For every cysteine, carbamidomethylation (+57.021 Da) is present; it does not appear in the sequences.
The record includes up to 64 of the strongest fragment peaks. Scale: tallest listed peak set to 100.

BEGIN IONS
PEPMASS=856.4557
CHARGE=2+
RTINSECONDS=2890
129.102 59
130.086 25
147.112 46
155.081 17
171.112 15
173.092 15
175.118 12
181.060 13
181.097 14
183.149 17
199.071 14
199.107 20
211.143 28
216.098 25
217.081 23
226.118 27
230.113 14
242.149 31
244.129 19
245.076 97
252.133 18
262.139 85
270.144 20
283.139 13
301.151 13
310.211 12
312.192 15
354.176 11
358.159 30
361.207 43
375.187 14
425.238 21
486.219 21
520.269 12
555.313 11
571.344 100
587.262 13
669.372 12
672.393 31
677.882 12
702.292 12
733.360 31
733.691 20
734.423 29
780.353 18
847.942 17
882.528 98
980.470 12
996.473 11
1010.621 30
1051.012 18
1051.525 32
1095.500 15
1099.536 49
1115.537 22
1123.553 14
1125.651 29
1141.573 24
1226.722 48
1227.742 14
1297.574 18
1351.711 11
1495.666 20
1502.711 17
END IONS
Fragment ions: 147.112 y1 +K | 262.139 y2 +D | 361.207 y3 +V | 571.344 y5 +PL | 672.393 y6 +T | 882.528 y8 +PI | 1010.621 y9 +K | 1125.651 y10 +D | 677.882 y12^2 +QT | 734.423 y13^2 +L | 245.076 b2 +N[Deamidated]E | 358.159 b3 +L | 486.219 b4 +Q | 587.262 b5 +T | 702.292 b6 +D | 1141.573 b10 | 1351.711 b12 +PL | 129.102 y1-H2O | 130.086 y1-NH3 | 244.129 y2-H2O | 669.372 y12-NH3^2 | 1123.553 b10-H2O | 217.081 a2 | 847.942 parent-NH3^2 | 171.112 TP-CO internal | 181.097 TP-H2O internal | 183.149 PI-CO internal | 199.107 TP internal | 211.143 PI internal | 230.113 QT internal | 242.149 LQ internal | 310.211 PLV internal | 312.192 PIT internal | 425.238 PLVD internal
Best hit: N[Deamidated]ELQTDKPITPLVDK - 99%
Modifications: deamidation on N1 | Chemical formula: C75H126N18O27 | Monoisotopic mass: 1710.9040 Da | Backbone bonds with an ion: 11 of 14 | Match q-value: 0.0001

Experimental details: This sample is of Mus musculus origin. The sample: material: male germ cells; time: round spermatids; fraction: fraction 1. Peptides were produced with trypsin as the protease. Instrument: Q Exactive HF, HCD.